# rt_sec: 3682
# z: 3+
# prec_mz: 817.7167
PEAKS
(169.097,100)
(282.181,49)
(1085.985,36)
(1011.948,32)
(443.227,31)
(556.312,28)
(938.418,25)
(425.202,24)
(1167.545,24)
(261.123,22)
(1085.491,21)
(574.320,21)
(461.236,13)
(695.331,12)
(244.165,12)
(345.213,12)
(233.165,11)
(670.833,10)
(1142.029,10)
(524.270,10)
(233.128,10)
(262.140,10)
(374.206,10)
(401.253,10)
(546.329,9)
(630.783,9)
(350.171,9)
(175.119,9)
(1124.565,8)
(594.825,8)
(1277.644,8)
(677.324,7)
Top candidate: PALFSFYDDDITKNEGNVYDK
Assignment confidence: high, 90%
Alternatives: none in contention
Mods: none | Chemical formula: C111H159N25O38 | Precursor error: +0.2 ppm | Intensity explained: 55% | Bond coverage: 8 of 20 | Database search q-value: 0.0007 | Taxon: Saccharomyces cerevisiae | Measured neutral mass: 2450.128 Da | Residues the ladder does not order: P1-A2, S5-K13, N14-E15, G16-N17, D20-K21
Explained peaks: 169.097 is b2; 262.140 is y2; 282.181 is b3; 425.202 is y3; 524.270 is y4; 677.324 is y6-H2O; 695.331 is y6; 938.418 is y8; 1011.948 is y17++; 1085.491 is y18++; 1085.985 is y18++ isotope; 1142.029 is y19++

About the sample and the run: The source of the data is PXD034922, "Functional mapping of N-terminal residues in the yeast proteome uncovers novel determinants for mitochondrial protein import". The sample analysed here came from Saccharomyces cerevisiae. Proteins were proteolysed with trypsin. MS2 spectra: HCD, acquired on Q Exactive.